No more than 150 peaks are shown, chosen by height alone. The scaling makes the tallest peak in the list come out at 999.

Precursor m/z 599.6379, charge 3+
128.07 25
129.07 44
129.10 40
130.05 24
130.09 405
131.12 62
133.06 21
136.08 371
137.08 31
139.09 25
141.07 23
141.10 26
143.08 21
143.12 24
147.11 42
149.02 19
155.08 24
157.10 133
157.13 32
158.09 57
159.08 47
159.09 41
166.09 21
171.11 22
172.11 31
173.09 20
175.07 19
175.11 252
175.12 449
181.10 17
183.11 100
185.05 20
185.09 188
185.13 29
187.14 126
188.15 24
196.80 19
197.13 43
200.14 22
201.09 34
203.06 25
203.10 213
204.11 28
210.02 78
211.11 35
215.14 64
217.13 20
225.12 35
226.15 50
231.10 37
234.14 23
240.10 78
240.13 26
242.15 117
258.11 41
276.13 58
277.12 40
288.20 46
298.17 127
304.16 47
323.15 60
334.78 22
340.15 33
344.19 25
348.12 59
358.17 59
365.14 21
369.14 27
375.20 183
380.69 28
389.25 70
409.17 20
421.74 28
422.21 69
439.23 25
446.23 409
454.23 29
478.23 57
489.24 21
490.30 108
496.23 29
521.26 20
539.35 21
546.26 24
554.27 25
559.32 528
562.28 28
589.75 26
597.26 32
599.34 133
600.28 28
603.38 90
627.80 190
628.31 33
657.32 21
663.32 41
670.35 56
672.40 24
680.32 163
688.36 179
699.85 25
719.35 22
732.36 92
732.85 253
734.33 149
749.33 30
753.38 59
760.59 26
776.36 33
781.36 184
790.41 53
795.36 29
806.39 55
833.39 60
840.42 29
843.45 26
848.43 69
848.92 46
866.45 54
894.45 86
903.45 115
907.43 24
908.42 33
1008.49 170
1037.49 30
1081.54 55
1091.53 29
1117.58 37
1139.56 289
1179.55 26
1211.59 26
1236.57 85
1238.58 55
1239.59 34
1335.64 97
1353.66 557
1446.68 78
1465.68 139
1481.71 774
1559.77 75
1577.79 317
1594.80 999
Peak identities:
  175.12 y1
  304.16 y2
  375.20 y3
  446.23 y4
  559.32 y5
  688.36 y6
  903.45 y8
  1117.58 y10
  627.80 y11(2+)
  1353.66 y12
  1481.71 y13
  1594.80 y14
  848.43 y15(2+)
  203.10 b2
  680.32 b6
  781.36 b7
  894.45 b8
  1008.49 b9
  1238.58 b11
  158.09 y1-NH3
  358.17 y3-NH3
  670.35 y6-H2O
  1236.57 y11-H2O
  1335.64 y12-H2O
  732.36 y13-H2O(2+)
  732.85 y13-NH3(2+)
  185.09 b2-H2O
  298.17 b3-H2O
  1091.53 b10-H2O
  175.11 a2
  753.38 a7
  866.45 a8
  143.08 internal AA
  157.13 internal LA-CO
  173.09 internal AE-CO
  185.13 internal LA
  187.14 internal TL-CO
  197.13 internal TL-H2O
  201.09 internal AE
  215.14 internal TL
  231.10 internal TE
  242.15 internal LQ
  365.14 internal QVD[+21.9819]
  478.23 internal LQVD[+21.9819]
  188.15 internal TL-CO M+1
  204.11 b2 M+1
  848.92 y15(2+) M+1
Matches: {"TTLQVDTLNTELAAER, carrying a sodium ion in place of a proton (+21.982 Da) at an undetermined site": "very likely"}
From protein: Myosin-10 (Myh10, Q9JLT0)
Protein positions: 1762-1777

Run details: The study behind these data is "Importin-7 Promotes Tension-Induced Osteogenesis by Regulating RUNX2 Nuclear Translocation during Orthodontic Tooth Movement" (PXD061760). The sample is from Rattus norvegicus. Sample conditions: material: bone marrow mesenchymal stem cells (lysate); pull-down: IgG control; extract: immunoprecipitate. Protease for the digest: trypsin. Analysis was carried out on Q Exactive. Multiply charged fragments may be listed at their singly charged m/z, since the data were charge-deconvoluted.